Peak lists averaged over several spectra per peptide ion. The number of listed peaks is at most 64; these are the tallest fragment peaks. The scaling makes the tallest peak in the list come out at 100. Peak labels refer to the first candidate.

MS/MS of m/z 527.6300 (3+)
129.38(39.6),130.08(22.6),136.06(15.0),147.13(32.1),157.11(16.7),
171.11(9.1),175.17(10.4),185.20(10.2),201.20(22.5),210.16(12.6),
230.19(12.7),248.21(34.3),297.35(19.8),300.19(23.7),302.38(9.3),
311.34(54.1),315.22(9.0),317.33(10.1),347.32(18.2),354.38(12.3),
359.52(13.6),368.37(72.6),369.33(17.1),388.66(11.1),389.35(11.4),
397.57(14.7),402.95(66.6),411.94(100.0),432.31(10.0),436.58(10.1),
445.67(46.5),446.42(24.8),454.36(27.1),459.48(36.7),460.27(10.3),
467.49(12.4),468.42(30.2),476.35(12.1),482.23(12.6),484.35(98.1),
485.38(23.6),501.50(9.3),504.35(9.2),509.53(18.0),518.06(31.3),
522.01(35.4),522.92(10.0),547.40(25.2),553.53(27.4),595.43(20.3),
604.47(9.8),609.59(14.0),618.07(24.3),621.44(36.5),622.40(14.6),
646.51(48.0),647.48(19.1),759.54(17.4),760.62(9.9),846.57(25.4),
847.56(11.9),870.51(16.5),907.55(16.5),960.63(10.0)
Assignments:
147.13,y1+ +K
248.21,y2+ +T
347.32,y3+ +V
476.35,y4+ +E
547.40,y5+ +A
646.51,y6+ +V
759.54,y7+ +I
846.57,y8+ +S
960.63,y9+ +N
185.20,b3++ +RVL
484.35,b4+ +D
621.44,b5+ +H
311.34,b5++
368.37,b6++ +N
411.94,b7++ +S
468.42,b8++ +I
518.06,b9++ +V
553.53,b10++ +A
618.07,b11++ +E
445.67,b12+++ +V
230.19,y2-H2O+
402.95,b7-H2O++
459.48,b8-H2O++
522.01,parent-H2O+++
485.38,b4+ isotope
622.40,b5+ isotope
647.48,y6+ isotope
760.62,y7+ isotope
847.56,y8+ isotope
Putative IDs:
#1 RVLDHNSIVAEVTK	high, 99%
Modified residues: none; Elemental formula: C68H117N21O22; Monoisotopic mass: 1579.8682 Da; Explained intensity: 65%; Cleavages seen: 11 of 13; Residues the ladder does not order: R1-L3

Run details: Sample species: Zea mays. Ions fragmented via HCD. Expect fragment mass errors of up to 0.5 m/z.